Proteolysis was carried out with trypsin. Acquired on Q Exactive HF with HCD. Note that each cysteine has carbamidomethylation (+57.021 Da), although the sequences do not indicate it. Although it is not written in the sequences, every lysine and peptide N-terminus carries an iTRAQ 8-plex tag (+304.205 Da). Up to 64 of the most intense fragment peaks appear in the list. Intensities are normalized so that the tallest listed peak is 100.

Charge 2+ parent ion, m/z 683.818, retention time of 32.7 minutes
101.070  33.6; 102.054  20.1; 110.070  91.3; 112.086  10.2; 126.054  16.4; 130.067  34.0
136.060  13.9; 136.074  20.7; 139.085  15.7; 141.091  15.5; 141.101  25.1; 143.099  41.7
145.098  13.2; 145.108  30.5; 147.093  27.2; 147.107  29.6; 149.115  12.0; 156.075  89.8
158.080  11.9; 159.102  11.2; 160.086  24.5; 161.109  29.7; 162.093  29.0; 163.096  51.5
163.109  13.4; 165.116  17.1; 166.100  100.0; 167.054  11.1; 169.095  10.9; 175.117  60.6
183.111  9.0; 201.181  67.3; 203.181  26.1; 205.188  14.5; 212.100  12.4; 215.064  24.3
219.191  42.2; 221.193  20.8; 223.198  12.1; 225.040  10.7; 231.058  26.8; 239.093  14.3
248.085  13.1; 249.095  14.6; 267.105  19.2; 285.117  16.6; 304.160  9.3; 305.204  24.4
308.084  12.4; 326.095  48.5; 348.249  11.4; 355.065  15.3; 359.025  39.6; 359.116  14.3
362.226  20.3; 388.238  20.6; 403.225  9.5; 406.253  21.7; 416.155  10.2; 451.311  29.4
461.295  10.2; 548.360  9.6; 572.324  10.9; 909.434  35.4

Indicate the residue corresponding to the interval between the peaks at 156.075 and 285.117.
That is a gap of 129.042, so it matches glutamate (E) (residue mass 129.043).

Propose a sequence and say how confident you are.
TPS[+79.9663]PALMEH
Assignment confidence: 95%

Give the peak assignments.
imm(H) = 110.070; y(1)+ = 156.075; b(1)+ = 406.253; imm(E) = 102.054; y(2)-H2O+ = 267.105; y(2)+ = 285.117; b(3)-H3PO4+ = 572.324; y(3)+ = 416.155

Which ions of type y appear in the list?
y1, y2 and y3.

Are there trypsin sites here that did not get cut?
None were missed.

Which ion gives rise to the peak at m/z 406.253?
m/z 406.253 represents b(1)+, namely the first residue (T), charge 1+.